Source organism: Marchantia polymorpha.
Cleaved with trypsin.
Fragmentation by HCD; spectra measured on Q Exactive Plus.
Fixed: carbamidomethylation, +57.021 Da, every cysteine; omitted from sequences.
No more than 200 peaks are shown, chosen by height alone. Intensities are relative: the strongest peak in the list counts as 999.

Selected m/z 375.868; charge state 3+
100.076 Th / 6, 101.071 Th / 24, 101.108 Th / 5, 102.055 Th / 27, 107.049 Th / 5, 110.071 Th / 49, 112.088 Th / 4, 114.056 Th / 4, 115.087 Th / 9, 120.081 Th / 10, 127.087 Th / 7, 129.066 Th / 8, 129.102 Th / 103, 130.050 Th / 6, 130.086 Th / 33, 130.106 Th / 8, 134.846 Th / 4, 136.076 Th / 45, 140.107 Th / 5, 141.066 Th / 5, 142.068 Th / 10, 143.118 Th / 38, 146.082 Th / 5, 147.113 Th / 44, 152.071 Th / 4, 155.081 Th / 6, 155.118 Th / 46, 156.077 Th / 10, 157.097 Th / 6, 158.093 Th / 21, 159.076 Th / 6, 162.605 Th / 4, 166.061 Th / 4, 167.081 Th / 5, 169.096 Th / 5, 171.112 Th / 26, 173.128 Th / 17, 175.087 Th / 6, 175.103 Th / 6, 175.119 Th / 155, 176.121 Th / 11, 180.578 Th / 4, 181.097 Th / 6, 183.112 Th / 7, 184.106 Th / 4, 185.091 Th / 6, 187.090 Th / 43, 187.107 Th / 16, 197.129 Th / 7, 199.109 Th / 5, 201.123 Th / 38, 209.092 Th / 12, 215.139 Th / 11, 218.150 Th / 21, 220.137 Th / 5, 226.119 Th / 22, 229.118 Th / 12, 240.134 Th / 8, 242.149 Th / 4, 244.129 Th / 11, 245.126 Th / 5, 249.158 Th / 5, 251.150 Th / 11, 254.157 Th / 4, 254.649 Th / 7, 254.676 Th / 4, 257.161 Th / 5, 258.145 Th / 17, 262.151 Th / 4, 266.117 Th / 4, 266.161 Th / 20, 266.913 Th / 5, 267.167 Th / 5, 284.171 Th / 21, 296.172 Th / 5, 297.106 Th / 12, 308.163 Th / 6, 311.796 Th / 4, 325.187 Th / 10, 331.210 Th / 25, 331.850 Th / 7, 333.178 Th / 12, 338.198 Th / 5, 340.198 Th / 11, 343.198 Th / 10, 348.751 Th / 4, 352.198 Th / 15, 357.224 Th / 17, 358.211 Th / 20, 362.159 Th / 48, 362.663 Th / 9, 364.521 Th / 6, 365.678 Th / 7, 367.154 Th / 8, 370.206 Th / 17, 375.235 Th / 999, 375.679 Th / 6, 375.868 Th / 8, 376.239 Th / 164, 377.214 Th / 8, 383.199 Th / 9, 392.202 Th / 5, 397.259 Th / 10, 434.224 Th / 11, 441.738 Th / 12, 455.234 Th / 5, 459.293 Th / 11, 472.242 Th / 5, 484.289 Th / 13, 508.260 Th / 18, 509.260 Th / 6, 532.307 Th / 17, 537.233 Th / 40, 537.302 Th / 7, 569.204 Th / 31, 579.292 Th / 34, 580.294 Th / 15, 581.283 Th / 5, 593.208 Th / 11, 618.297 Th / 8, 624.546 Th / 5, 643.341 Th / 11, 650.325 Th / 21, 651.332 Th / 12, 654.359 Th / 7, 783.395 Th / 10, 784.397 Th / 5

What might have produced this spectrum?
DKVEEQIHK [99%]

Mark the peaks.
147.113	y1
284.171	y2
397.259	y3
654.359	y5
783.395	y6
392.202	y6(2+)
441.738	y7(2+)
244.129	b2
343.198	b3
472.242	b4
129.102	y1-18
130.086	y1-17
266.161	y2-18
254.649	y4-17(2+)
383.199	y6-18(2+)
226.119	b2-18
114.056	b2-17(2+)
325.187	b3-18
375.868	prec(3+)
101.071	immonium Q
101.108	immonium K
102.055	immonium E
110.071	immonium H
130.106	y1-18 iso1
784.397	y6 iso1

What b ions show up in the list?
b2, b3 and b4.